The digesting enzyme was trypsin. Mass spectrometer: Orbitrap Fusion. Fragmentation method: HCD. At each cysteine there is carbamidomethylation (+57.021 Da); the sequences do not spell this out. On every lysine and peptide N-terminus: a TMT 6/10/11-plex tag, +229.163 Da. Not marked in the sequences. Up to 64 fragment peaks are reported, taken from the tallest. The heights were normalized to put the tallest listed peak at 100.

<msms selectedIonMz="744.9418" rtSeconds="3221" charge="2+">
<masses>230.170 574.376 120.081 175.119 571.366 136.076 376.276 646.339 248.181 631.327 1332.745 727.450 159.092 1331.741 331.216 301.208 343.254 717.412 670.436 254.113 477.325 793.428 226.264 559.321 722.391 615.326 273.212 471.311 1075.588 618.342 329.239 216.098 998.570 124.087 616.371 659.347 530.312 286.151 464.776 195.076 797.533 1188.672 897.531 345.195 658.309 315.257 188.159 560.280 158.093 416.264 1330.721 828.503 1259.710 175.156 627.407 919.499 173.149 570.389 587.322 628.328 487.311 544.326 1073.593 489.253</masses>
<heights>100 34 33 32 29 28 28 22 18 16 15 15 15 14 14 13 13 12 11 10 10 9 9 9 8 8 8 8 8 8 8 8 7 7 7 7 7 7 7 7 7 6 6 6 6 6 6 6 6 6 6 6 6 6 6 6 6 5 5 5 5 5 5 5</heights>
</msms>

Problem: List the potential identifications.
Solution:
1. AIGVGLGFELQR	almost certain, 99%

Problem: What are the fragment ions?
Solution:
175.119 y1
416.264 y3
919.499 y8
1075.588 y10
1188.672 y11
301.208 b1
471.311 b3
570.389 b4
627.407 b5
158.093 y1-17
286.151 y2-17
273.212 a1
120.081 F immonium
230.170 intact tag

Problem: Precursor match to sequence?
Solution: Computed m/z 744.9404, giving +1.8 ppm error.

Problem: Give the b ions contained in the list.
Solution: b1, b3, b4 and b5.